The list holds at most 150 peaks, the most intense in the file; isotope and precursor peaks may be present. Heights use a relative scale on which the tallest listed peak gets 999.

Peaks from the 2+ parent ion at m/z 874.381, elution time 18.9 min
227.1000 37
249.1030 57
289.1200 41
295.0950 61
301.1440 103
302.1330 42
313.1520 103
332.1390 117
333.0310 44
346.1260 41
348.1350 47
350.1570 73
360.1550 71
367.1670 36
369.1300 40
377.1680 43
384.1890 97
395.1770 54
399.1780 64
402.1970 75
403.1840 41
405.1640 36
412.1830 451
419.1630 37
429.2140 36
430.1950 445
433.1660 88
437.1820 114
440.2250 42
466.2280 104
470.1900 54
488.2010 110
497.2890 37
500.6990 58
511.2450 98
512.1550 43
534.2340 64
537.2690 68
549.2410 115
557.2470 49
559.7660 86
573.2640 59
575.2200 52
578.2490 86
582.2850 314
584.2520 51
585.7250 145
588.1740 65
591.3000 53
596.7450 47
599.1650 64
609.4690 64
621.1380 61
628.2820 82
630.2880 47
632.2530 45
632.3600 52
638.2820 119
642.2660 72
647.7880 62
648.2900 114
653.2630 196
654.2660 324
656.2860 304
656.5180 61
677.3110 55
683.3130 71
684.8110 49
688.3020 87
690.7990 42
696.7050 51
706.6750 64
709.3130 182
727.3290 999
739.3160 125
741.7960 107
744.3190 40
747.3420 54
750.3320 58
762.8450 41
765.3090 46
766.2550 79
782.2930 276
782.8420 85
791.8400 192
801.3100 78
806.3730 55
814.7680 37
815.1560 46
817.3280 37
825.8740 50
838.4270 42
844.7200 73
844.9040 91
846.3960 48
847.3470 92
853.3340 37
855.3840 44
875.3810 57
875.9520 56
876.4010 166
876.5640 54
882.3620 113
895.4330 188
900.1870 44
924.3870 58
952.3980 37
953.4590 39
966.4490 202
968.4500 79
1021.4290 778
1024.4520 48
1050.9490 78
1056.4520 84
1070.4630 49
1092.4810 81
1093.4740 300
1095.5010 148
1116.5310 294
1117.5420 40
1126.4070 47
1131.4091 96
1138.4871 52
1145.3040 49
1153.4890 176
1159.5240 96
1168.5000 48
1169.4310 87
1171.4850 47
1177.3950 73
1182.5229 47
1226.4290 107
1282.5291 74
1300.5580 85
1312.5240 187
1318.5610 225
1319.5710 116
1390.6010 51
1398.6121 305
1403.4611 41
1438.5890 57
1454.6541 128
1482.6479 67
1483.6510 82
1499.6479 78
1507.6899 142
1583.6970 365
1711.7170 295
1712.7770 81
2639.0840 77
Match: AEGTAPEAPAAESESTTE
Probability: 99%
Chemical formula: C70H110N18O34
Bond coverage: 11 of 17
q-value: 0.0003
From protein: Large ribosomal subunit protein bL17 (rplQ, A5FN14)
Position in protein: 143-160
Precursor neutral mass: 1746.747 Da
Specificity: one end was not made by the enzyme
Residues the ladder does not order: A1-A5, P6-E7, T17-E18
Peak assignments:
y3	350.1570
y4	437.1820
y6	653.2630
y7	782.2930
y8	853.3340
y9	924.3870
y10	1021.4290
y11	1092.4810
y13	1318.5610
b5	430.1950
b7	656.2860
b8	727.3290
b10	895.4330
b11	966.4490
b12	1095.5010
b13	1182.5229
b15	1398.6121
b16	1499.6479
y3-H2O	332.1390
y13-H2O	1300.5580
b5-H2O	412.1830
b7-H2O	638.2820
b8-H2O	709.3130
b9-H2O	806.3730
a5	402.1970
internal-ESE	346.1260
internal-SEST	405.1640
internal-PEAPA	466.2280
internal-PEAPAA	537.2690
y13 13C	1319.5710

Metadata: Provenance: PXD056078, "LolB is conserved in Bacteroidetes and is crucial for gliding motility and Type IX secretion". Organism of origin: Flavobacterium johnsoniae. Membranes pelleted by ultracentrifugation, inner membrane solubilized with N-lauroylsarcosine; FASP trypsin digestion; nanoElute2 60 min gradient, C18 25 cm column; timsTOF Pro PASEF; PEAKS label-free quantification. The protease here was trypsin. Acquisition was done on timsTOF Pro.